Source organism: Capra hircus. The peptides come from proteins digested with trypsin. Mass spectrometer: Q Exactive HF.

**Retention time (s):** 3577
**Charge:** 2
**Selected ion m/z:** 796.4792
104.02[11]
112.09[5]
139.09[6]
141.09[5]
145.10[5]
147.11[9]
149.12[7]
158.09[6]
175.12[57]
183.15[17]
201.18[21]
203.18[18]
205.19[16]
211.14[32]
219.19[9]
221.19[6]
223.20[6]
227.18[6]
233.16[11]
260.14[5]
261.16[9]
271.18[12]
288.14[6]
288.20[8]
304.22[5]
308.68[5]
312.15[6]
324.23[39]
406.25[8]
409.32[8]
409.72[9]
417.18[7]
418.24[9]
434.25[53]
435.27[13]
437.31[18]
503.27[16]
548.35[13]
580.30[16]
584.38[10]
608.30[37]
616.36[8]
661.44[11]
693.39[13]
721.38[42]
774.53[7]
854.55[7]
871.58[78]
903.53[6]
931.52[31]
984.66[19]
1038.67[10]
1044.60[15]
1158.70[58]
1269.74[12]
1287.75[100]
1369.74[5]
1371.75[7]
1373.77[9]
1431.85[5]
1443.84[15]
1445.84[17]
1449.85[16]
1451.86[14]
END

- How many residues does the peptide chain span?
  It contains 10 residues.

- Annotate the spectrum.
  [(175.12, "y1 +R"), (288.20, "y2 +L"), (435.27, "y3 +F"), (548.35, "y4 +I"), (661.44, "y5 +I"), (774.53, "y6 +L"), (871.58, "y7 +P"), (984.66, "y8 +L"), (1158.70, "y9 +C[Propionamide]"), (434.25, "b1 +[iTRAQ8plex]-E"), (608.30, "b2 +C[Propionamide]"), (721.38, "b3 +L"), (931.52, "b5 +PL"), (1044.60, "b6 +I"), (158.09, "y1-NH3"), (271.18, "y2-NH3"), (418.24, "y3-NH3"), (854.55, "y7-NH3"), (406.25, "a1"), (580.30, "a2"), (693.39, "a3"), (903.53, "a5"), (183.15, "int(LP-CO)"), (211.14, "int(LP)"), (227.18, "int(LI)"), (233.16, "int(IF-CO)"), (260.14, "int(C[Propionamide]L-CO)"), (261.16, "int(IF)"), (288.14, "int(C[Propionamide]L)"), (324.23, "int(LPL)"), (437.31, "int(LPLI)"), (584.38, "int(PLIIF)"), (112.09, "Imm-R-NH3")]

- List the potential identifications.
  #1 [iTRAQ8plex]-EC[Propionamide]LPLIIFLR (90%)

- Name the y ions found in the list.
  y1, y2, y3, y4, y5, y6, y7, y8 and y9.

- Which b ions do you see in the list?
  b1, b2, b3, b5 and b6.